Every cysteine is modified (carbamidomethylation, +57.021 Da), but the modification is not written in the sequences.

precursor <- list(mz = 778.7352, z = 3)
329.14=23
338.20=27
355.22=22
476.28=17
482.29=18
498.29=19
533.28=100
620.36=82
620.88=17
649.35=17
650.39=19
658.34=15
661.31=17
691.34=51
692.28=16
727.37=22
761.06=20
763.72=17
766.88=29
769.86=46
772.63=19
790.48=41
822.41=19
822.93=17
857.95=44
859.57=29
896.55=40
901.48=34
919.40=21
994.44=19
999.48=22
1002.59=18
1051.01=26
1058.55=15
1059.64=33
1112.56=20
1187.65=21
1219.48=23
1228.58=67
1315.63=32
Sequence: LIQVSDASGQLTTTEVASGELSK
Match confidence: 0.99
Close rivals: none
Chemical formula: C98H168N26O39; Share of listed intensity explained: 56%; Protein: HP domain-containing protein (AB1Y20_017897, A0AB34JQ23); Residues: 260-282; Protein's organism: Prymnesium parvum; Precursor neutral mass: 2333.184 Da; Residues the ladder does not order: L1-Q3, V4-A7, G9-Q10, S22-K23
Explained peaks:
329.14=23 y3-H2O or b6²⁺
338.20=27 b3-NH3
355.22=22 b3
476.28=17 y4
482.29=18 ?
498.29=19 ?
533.28=100 y5
620.36=82 y6
620.88=17 ?
649.35=17 ?
650.39=19 ?
658.34=15 b13²⁺
661.31=17 ?
691.34=51 y7
692.28=16 y7+i
727.37=22 b7
761.06=20 y15²⁺
763.72=17 ?
766.88=29 ?
769.86=46 ?
772.63=19 ?
790.48=41 y8
822.41=19 b16²⁺
822.93=17 ?
857.95=44 b17²⁺
859.57=29 ?
896.55=40 ?
901.48=34 b18²⁺
919.40=21 y9
994.44=19 b20²⁺
999.48=22 b10
1002.59=18 ?
1051.01=26 b21²⁺
1058.55=15 ?
1059.64=33 ?
1112.56=20 b11
1187.65=21 ?
1219.48=23 ?
1228.58=67 ?
1315.63=32 ?

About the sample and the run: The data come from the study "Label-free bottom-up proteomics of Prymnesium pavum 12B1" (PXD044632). Organism of origin: Prymnesium parvum. Sample conditions: strain: 12B1; material: lyophilized cell pellet; extract: tryptic peptides (urea/SDS lysate). Protease for the digest: trypsin. Instrument: Orbitrap Fusion (fragmentation by CID). Fragment tolerance: 0.5 m/z.